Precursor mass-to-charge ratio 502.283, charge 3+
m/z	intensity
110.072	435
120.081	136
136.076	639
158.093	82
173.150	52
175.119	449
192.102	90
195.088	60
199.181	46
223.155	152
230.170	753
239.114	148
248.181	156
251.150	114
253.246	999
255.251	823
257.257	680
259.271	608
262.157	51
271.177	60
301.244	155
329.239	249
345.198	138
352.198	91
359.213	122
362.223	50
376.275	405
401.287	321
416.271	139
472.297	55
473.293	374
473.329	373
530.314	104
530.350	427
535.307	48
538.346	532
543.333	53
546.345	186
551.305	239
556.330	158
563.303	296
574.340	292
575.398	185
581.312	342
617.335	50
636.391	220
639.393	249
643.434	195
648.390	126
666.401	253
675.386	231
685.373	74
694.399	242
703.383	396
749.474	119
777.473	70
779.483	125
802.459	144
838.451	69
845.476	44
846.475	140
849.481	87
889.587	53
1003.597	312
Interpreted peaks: 175.119 y_1 +R, 401.287 y_3 +IL, 538.346 y_4 +H, 639.393 y_5 +T, 802.459 y_6 +Y, 329.239 b_1 +[TMT6plex]-V, 416.271 b_2 +S, 473.293 b_3 +G, 574.340 b_4 +T, 703.383 b_5 +E, 158.093 y_1-NH3, 271.177 y_2-NH3, 556.330 b_4-H2O, 685.373 b_5-H2O, 301.244 a_1, 546.345 a_4, 675.386 a_5, 352.198 internal-THI, 110.072 H immonium, 136.076 Y immonium, 230.170 tag ion
Interpretation: [TMT6plex]-VSGTEYTHILR
P(correct): 99%
Next best: none close
Mods: a TMT 6/10/11-plex tag on the N-terminus
Explained intensity: 40%
Bonds covered: 9 of 10
Order not fixed by the main ion series: none

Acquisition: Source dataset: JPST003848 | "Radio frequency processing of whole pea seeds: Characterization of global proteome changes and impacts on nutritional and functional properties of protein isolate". organism=Lathyrus oleraceus subsp. oleraceus. Experimental condition: material: seed protein isolate. Proteins were cut into peptides with trypsin. These spectra were measured on Q Exactive.